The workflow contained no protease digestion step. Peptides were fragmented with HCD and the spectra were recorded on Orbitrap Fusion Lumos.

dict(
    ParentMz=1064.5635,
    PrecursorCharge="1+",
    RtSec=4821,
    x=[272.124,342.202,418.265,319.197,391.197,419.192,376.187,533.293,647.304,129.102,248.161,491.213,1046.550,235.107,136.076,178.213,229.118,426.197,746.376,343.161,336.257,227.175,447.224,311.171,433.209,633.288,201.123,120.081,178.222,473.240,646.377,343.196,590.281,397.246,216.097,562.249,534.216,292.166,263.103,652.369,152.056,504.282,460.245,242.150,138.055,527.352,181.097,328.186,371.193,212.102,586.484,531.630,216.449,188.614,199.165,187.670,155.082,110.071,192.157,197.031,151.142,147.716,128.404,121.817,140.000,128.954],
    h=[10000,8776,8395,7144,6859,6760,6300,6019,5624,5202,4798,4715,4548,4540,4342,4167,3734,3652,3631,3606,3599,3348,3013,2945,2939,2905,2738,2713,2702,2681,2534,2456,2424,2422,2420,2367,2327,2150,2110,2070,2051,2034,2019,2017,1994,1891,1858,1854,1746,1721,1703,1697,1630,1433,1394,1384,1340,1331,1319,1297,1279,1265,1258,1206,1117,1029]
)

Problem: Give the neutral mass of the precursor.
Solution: Using (m/z − 1.00728) × 1, the mass is 1063.556 Da.

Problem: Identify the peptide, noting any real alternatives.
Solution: {"GVDFIDVATK": "high, 99%"}

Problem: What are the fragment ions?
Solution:
| m/z | ion |
|---|---|
| 272.124 | b3 |
| 418.265 | y4 |
| 319.197 | y3 |
| 391.197 | a4 |
| 419.192 | b4 |
| 376.187 | int. DFI |
| 533.293 | y5 |
| 647.304 | b6 |
| 129.102 | a2 |
| 248.161 | y2 |
| 491.213 | int. DFID |
| 1046.550 | parent-H2O |
| 746.376 | b7 |
| 120.081 | immonium F |
| 646.377 | y6 |
| 328.186 | int. IDV |